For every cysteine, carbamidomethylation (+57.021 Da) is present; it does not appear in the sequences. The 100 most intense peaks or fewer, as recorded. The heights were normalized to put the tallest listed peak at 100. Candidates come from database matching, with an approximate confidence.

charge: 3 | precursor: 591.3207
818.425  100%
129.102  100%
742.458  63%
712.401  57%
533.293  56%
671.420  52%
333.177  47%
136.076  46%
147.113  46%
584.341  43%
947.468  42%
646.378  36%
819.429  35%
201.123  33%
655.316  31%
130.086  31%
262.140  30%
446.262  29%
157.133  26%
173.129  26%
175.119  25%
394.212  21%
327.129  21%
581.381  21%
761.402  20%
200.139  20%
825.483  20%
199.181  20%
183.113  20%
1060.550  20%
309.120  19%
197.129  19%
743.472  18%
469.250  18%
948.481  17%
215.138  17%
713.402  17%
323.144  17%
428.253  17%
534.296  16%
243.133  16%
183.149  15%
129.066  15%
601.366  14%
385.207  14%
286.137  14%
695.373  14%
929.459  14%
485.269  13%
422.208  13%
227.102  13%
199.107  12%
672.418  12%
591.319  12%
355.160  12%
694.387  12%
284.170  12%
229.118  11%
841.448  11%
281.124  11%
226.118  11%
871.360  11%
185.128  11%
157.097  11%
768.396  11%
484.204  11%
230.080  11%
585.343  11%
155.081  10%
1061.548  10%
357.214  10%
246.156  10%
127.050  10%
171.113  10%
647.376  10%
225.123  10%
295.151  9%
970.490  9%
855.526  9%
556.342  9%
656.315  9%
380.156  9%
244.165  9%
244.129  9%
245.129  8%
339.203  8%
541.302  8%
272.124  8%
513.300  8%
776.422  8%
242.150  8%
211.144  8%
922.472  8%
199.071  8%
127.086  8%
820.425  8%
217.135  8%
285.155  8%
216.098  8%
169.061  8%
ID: AKLDGVQLEGDLSLADK (99%)
Modifications: none | Calculated monoisotopic mass: 1770.9363 Da | Precursor mass error: +2.2 ppm | Matched intensity: 51% | Backbone bonds with an ion: 14 of 16 | Protein match: Protein AHNAK2 (AHNAK2, Q8IVF2) | Protein's organism: Homo sapiens | Order not fixed by the main ion series: A1-K2, L3-D4
Peak labels: y8 (818.425), y1-H2O (129.102), b7 (712.401), y5 (533.293), y3 (333.177), y1 (147.113), b6 (584.341), y9 (947.468), y6 (646.378), y8 13C (819.429), y1-NH3 (130.086), y2 (262.140), y4 (446.262), y7 (761.402), b2 (200.139), b8 (825.483), b2-NH3 (183.113), y10 (1060.550), b9-NH3++ (469.250), b7 13C (713.402), b4 (428.253), y5 13C (534.296), internal LDGV (385.207), internal LDG (286.137), b7-NH3 (695.373), y9-H2O (929.459), b5 (485.269), prec+++ (591.319), b7-H2O (694.387), b6 13C (585.343), y10 13C (1061.548), internal KLD (357.214), y6 13C (647.376), a6 (556.342), y2-H2O (244.129), internal DGV (272.124), y8 13C2 (820.425), internal GVQ (285.155)

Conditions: Material from Homo sapiens was analysed. Sample details: material: cell line; strain: OVCAR5. Enzymatic digestion was performed using trypsin. The peptide ions were fragmented by HCD.